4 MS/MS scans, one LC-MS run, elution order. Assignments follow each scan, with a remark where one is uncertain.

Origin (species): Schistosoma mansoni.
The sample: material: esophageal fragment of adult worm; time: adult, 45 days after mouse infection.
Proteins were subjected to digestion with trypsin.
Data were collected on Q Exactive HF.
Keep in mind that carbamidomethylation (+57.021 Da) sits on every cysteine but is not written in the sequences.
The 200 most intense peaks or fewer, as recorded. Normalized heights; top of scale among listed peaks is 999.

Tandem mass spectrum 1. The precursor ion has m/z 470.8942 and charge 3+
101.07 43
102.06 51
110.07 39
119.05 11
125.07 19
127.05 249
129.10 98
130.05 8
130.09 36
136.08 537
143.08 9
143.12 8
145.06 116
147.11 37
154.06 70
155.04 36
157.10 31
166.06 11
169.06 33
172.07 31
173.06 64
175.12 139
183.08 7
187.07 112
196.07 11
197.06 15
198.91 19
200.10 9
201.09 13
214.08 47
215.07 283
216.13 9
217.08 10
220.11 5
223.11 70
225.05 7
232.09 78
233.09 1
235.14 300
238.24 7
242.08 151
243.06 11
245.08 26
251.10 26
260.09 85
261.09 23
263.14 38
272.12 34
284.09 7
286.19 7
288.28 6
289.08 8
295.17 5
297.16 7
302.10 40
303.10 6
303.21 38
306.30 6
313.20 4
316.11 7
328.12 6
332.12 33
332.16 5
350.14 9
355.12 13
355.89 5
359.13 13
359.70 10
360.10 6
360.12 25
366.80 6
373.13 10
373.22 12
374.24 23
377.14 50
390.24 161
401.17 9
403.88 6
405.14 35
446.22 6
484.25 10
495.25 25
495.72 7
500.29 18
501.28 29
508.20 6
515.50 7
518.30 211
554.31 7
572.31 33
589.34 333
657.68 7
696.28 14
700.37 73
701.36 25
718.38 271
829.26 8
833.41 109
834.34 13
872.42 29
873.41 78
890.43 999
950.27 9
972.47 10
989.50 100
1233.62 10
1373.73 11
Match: no peptide assigned

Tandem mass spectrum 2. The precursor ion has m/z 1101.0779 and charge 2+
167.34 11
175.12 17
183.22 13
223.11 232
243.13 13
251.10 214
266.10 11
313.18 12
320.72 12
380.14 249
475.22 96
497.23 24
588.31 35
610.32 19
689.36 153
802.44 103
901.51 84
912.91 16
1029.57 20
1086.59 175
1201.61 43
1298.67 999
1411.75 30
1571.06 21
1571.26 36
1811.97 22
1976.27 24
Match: none found

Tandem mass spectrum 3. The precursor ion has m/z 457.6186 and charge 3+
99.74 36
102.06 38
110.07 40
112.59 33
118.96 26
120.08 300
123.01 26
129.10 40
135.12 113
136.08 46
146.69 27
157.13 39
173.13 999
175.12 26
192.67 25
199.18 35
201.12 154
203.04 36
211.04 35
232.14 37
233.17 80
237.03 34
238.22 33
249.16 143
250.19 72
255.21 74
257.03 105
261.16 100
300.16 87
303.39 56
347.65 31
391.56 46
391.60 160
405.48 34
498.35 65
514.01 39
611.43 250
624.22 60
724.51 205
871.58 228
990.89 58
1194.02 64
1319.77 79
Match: none found

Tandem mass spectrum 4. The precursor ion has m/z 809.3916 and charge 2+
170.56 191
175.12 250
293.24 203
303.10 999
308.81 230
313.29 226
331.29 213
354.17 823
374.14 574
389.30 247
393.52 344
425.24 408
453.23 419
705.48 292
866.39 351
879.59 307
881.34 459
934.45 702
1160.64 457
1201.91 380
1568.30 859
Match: unassigned